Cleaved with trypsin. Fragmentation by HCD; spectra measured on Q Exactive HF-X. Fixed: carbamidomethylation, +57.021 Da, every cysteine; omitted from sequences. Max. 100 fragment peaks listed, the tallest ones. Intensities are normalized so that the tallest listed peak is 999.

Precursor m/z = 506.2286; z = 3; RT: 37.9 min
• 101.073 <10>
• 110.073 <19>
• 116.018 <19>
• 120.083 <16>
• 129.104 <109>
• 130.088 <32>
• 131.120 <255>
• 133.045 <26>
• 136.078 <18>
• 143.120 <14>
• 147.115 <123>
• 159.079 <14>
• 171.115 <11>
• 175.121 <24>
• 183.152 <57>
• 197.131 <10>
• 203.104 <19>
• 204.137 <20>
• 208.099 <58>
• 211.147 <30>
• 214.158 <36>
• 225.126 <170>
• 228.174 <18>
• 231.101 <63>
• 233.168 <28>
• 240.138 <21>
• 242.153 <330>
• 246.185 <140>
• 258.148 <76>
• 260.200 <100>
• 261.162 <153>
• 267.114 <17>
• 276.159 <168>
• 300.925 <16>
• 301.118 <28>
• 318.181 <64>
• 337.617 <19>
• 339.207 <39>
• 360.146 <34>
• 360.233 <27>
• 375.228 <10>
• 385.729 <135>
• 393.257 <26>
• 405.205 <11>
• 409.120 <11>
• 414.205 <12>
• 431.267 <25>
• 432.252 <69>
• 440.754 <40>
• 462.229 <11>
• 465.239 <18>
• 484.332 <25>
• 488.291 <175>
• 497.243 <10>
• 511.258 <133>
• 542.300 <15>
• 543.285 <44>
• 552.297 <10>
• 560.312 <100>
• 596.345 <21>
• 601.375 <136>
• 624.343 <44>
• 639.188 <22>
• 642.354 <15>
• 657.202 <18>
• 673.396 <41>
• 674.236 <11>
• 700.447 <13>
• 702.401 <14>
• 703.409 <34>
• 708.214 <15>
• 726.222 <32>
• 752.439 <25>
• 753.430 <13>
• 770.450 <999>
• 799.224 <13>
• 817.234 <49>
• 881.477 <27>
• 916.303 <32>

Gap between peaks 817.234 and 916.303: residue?
A difference of 99.069 is observed; it matches valine (V), residue mass 99.068.

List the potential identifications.
EHN(deam)CDCVIGLGGGK
Certainty: fairly confident, 95%

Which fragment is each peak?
[(110.073, "imm. H"), (129.104, "y1-H2O"), (130.088, "y1-NH3"), (133.045, "imm. C(cam)"), (147.115, "y1"), (204.137, "y2"), (261.162, "y3"), (267.114, "b2"), (318.181, "y4"), (409.120, "b6++"), (431.267, "y5"), (488.291, "y6"), (601.375, "y7"), (639.188, "b5-H2O"), (657.202, "b5"), (700.447, "y8"), (799.224, "b6-H2O"), (817.234, "b6"), (916.303, "b7")]

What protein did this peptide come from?
Glycerol dehydrogenase (MX635_09215, A0AAW8RED7, Carnobacterium divergens), residues 82 to 95; it is shared, with other genes numbering 1.

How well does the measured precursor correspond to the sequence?
The calculated m/z is 506.2221, so the error is +12.7 ppm.

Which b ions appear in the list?
b2, b5, b6 and b7.